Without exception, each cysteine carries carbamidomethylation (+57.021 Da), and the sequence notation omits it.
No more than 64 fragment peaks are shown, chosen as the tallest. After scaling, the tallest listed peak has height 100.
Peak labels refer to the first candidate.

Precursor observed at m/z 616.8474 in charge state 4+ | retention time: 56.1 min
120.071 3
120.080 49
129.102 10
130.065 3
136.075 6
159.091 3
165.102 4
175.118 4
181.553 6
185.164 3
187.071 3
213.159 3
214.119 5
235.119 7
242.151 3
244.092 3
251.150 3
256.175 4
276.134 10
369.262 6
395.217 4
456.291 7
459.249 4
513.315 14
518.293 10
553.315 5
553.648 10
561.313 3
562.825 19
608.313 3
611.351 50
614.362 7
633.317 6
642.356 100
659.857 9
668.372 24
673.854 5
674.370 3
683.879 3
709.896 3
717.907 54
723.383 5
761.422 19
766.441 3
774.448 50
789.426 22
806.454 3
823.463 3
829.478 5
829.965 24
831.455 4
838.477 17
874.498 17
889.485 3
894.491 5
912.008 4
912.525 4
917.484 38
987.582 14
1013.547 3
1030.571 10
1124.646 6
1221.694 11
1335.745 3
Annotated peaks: y1 +R 175.118 | y4 +LTE 518.293 | y5 +D 633.317 | y6 +K 761.422 | y7 +L 874.498 | y8 +L 987.582 | y9 +H 1124.646 | y9++ 562.825 | y10 +P 1221.694 | y10++ 611.351 | y11 +N 1335.745 | y11++ 668.372 | y12++ +V 717.907 | y13++ +I 774.448 | y14++ +Q 838.477 | y15++ +F 912.008 | b2 +RV 256.175 | b3 +L 369.262 | b4 +S 456.291 | b5 +G 513.315 | b6 +E 642.356 | b7 +F 789.426 | b7++ 395.217 | b8 +Q 917.484 | b8++ 459.249 | b9 +I 1030.571 | y11-NH3++ 659.857 | y14-H2O++ 829.478 | y14-NH3++ 829.965 | b2-NH3++ 120.080 | b9-NH3 1013.547 | a6 614.362 | a8 889.485 | internal VL-CO 185.164 | internal GE 187.071 | internal VL 213.159 | internal VN 214.119 | internal PH 235.119 | internal QI 242.151 | internal HL 251.150 | internal FQ 276.134
Assignment: RVLSGEFQIVNPHLLKDLTER
How sure: 99%
Mass error: +0.3 ppm; Cleavages seen: 17 of 20; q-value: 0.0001; Species: Homo sapiens; Measured neutral mass: 2463.360 Da

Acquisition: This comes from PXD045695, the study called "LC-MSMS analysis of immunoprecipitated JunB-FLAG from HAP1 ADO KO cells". Derived from Homo sapiens. Experimental condition: strain: HAP1; material: cells; genotype: ADO knockout, transfected with JUNB-FLAG plasmid; health: chronic myelogenous leukemia derived cell line; treatment: non-targeting control siRNA; dose: 25 nM siRNA; medium: IMDM; extract: JUNB-FLAG immunoprecipitation (Flag-Trap), Arg-C digest. The fragmentation method was HCD, and the measurements were made on Orbitrap Eclipse.